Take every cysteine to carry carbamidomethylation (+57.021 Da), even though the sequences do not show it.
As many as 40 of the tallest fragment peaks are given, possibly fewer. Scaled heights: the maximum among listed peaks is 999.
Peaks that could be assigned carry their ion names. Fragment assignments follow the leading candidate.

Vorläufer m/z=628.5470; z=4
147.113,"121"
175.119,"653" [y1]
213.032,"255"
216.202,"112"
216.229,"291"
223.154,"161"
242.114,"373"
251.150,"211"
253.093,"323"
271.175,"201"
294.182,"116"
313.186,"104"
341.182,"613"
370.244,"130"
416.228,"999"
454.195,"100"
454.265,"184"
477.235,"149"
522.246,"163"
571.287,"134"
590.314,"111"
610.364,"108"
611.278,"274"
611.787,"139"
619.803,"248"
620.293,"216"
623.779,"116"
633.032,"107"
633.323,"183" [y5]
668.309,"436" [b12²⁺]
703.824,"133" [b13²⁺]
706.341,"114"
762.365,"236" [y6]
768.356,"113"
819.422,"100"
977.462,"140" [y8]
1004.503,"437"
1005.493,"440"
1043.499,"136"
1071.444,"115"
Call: LEAHRGDTGPWDAQSQETEVER
Assignment confidence: 0.90
Theoretical neutral mass: 2510.1422 Da | Explained intensity: 19% | Bond coverage: 6 of 21 | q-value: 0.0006 | From protein: Nesprin-3 (SYNE3, A0AAA9SDZ4) | Residues: 781-802

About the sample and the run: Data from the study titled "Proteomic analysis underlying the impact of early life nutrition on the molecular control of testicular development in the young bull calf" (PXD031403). Taxonomy: Bos taurus. Protein digestion was performed with trypsin. Tandem mass spectra were obtained on Q Exactive by means of HCD fragmentation.